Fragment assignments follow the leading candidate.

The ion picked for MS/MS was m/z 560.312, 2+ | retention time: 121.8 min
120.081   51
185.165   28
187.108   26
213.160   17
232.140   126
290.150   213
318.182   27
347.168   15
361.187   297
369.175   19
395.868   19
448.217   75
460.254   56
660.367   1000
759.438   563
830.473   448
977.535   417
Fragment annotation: y2 at 232.140, y3 at 347.168, y4 at 448.217, y6 at 660.367, y7 at 759.438, y8 at 830.473, y9 at 977.535, b2 at 290.150, b3 at 361.187, b4 at 460.254, internal VI-CO at 185.165, internal VI at 213.160, internal FAV at 318.182, immonium F at 120.081
Peptide call: [+43.0058]-VFAVVITDGR - strong
Molecular formula: C50H82N14O15 | Intensity explained: 98% | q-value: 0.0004 | Neutral mass: 1118.609 Da

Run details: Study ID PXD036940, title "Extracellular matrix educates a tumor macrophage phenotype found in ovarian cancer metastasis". Derived from Homo sapiens. Sample details: clinical group: ovarian cancer metastasis; extract: ECM enrichment, urea solubilization, trypsin digest. Protease used: trypsin. The mass spectrometer used for acquisition was Q Exactive.